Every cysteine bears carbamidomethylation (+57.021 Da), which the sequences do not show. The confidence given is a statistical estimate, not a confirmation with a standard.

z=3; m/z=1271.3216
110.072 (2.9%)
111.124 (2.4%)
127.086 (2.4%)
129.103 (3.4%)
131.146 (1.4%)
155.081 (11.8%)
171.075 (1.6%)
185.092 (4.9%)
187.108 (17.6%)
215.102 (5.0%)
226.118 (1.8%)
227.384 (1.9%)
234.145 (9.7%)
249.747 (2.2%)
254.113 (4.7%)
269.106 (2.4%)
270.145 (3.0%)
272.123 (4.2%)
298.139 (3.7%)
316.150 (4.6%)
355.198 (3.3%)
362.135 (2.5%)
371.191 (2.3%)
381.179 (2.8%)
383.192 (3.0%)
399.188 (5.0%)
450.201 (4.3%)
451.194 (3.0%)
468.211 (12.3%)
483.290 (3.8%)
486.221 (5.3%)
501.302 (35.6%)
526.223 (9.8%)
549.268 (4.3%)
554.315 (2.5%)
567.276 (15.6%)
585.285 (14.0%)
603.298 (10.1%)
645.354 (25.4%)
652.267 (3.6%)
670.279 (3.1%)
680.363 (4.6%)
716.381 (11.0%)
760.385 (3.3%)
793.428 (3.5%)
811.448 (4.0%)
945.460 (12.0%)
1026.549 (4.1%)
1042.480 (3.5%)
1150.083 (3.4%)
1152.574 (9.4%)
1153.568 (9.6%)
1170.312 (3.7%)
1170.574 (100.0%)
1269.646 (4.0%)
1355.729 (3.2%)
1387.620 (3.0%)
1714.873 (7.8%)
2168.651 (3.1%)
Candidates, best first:
* DVTTSVLIVNNKAHMVTLDYTVQVPGAGQDGSPGLSK, 0.90
Error: -0.8 ppm; Intensity explained: 75%; Bond coverage: 12 of 36; Taxon: Homo sapiens; Observed mass: 3810.943 Da
Assigned peaks: 1170.574 is y13, 501.302 is y5, 645.354 is y7, 187.108 is a2, 585.285 is b6-H2O, 945.460 is y10, 155.081 is internal PG, 716.381 is b7, 603.298 is b6, 526.223 is internal PGAGQD, 234.145 is y2, 1153.568 is y13-H2O+i, 1152.574 is y13-H2O, 486.221 is b5-H2O, 399.188 is b4-H2O, 215.102 is b2, 185.092 is internal SP, 316.150 is b3, 1026.549 is b19²⁺, 811.448 is b8-H2O, 1269.646 is y14, 483.290 is y5-H2O, 298.139 is b3-H2O, 1150.083 is b21-NH3²⁺, 129.103 is y1-H2O, 760.385 is y8, 355.198 is internal SPGL, 110.072 is H immonium, 269.106 is internal HM, 127.086 is internal PG-CO, 226.118 is internal PGA

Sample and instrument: The sample is from Homo sapiens. Enzyme used for proteolysis: trypsin. Fragmentation: HCD.